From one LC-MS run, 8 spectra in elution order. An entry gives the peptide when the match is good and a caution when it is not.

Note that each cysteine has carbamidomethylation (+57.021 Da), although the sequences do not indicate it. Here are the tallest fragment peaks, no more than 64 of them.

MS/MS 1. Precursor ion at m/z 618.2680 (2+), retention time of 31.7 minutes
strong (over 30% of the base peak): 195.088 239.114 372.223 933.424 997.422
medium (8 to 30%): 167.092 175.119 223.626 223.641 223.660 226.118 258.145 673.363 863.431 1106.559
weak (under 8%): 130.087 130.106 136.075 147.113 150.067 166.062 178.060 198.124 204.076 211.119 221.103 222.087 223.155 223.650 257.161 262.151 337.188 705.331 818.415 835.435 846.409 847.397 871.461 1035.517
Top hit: no confident match

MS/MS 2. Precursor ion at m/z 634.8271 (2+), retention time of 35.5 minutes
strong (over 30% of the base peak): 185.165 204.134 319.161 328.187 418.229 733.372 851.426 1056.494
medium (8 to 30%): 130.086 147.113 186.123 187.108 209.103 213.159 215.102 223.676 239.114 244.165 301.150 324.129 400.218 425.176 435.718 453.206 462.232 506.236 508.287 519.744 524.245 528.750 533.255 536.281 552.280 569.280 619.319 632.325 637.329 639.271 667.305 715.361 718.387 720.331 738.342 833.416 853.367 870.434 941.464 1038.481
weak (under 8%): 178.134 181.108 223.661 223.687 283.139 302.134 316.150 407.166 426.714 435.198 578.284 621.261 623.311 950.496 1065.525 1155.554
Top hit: not identified

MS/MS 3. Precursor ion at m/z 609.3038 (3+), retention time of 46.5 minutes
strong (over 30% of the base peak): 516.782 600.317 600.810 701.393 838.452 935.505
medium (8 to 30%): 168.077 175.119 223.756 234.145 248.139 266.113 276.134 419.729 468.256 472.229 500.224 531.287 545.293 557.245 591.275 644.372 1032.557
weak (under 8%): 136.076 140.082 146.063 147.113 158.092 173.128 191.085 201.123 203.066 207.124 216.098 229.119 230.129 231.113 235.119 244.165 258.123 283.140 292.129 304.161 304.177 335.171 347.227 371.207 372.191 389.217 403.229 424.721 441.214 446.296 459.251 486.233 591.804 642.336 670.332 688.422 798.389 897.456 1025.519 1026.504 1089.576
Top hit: MSQYQEDQKEIVLSK [0.50] / another sequence or form [0.50]
What each peak is: imm(Y) (136.076) | y1+ (147.113) | a2+ (191.085) | y2+ (234.145) | y3+ (347.227) | y4+ (446.296) | y6+ (688.422)

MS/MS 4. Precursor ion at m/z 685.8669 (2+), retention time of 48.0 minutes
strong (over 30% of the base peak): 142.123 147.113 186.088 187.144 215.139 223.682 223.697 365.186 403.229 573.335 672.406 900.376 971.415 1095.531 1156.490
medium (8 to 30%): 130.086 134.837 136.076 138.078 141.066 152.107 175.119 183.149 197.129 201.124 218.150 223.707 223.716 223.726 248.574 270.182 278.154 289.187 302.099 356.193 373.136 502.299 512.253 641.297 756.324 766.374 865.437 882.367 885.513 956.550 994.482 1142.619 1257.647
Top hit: not identified

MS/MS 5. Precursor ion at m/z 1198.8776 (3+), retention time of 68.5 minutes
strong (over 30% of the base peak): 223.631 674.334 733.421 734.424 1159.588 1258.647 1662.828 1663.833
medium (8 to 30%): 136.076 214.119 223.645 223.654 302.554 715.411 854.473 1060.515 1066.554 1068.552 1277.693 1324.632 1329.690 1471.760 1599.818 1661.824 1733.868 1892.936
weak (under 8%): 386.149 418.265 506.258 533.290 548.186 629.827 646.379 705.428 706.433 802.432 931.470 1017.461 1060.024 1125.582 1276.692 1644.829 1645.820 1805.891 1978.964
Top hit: unassigned

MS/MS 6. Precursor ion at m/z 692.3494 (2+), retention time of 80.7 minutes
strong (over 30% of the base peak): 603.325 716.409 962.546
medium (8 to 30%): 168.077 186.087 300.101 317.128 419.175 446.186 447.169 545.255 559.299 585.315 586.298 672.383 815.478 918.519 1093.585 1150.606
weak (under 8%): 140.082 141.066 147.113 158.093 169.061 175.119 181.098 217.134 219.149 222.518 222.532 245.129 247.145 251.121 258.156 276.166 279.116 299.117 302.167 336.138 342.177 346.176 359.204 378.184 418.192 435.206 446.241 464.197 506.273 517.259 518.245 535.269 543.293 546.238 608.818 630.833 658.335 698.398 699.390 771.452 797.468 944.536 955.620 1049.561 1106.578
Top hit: no reliable match

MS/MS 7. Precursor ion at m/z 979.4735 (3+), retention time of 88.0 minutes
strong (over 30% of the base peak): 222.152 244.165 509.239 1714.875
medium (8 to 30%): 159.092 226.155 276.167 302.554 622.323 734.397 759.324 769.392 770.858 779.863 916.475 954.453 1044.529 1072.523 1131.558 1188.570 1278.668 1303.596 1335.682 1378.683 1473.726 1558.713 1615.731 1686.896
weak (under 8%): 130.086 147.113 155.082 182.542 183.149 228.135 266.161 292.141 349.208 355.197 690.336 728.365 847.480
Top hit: unidentified

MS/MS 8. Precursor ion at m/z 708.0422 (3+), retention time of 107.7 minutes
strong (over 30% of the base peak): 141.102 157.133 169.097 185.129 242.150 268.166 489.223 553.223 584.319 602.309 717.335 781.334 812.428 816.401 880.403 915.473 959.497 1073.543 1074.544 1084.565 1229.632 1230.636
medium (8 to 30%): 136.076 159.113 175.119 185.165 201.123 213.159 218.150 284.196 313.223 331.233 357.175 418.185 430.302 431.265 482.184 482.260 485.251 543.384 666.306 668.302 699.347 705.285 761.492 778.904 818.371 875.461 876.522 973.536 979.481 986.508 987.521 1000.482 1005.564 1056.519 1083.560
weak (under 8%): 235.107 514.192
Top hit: AKECSEILSVEDFAIVLAK [0.90]
What each peak is: y2-NH3+ (201.123) | y2+ (218.150) | y3-H2O+ (313.223) | y3+ (331.233) | y4+ (430.302) | y5+ (543.384) | b6+ (705.285) | y7+ (761.492) | b7+ (818.371) | y8+ (876.522) | b9-H2O+ (1000.482) | y9+ (1005.564)
Apparently also in the isolation window: AIGVNFIDVYFR, charge 2, m/z 707.38; its peaks: y1+ (175.119) | b2+ (185.129) | b3+ (242.150) | y3+ (485.251) | y4+ (584.319) | y5+ (699.347) | y6+ (812.428) | y7+ (959.497) | y8+ (1073.543) | y10+ (1229.632)

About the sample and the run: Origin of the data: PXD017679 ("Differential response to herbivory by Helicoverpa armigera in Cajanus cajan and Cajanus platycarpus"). Species of origin: Cajanus cajan. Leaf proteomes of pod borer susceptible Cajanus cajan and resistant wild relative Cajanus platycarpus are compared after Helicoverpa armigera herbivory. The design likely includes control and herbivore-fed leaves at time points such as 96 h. The sample: material: leaf. Proteins were cut into peptides with trypsin. The instrument in this experiment was Q Exactive HF.